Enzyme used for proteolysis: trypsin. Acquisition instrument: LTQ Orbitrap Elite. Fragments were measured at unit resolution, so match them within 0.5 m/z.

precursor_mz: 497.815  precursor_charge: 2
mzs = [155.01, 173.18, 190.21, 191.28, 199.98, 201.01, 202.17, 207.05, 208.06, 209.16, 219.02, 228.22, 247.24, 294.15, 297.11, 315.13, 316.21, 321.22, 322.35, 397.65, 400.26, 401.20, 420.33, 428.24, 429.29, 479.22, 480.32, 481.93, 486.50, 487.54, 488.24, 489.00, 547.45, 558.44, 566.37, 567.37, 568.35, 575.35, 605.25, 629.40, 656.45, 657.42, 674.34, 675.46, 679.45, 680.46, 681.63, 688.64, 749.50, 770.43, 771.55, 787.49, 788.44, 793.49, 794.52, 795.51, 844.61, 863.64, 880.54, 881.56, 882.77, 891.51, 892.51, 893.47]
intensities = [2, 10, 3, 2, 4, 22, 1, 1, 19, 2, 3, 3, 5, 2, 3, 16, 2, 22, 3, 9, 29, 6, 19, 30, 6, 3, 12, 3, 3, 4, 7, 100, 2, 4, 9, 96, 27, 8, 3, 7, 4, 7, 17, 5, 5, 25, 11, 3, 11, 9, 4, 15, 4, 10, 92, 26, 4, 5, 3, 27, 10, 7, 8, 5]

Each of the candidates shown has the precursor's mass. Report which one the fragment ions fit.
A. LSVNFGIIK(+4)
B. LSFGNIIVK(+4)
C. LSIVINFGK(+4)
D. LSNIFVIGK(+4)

(D)
Tally of matched b and y ions: 5 for A, 5 for B, 8 for C and 15 for D.

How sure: 99%
Ion assignments:
m/z 208.06: y2
m/z 321.22: y3
m/z 420.33: y4
m/z 567.37: y5
m/z 680.46: y6
m/z 794.52: y7
m/z 397.65: y7 2+
m/z 881.56: y8
m/z 201.01: b2
m/z 315.13: b3
m/z 428.24: b4
m/z 575.35: b5
m/z 674.34: b6
m/z 787.49: b7
m/z 844.61: b8
m/z 190.21: y2-H2O
m/z 297.11: b3-H2O
m/z 656.45: b6-H2O
m/z 657.42: b6-NH3
m/z 770.43: b7-NH3
m/z 173.18: a2
m/z 400.26: a4
m/z 489.00: precursor-H2O 2+
m/z 429.29: b4 M+1
m/z 568.35: y5 M+1
m/z 675.46: b6 M+1
m/z 681.63: y6 M+1
m/z 771.55: b7-NH3 M+1
m/z 788.44: b7 M+1
m/z 795.51: y7 M+1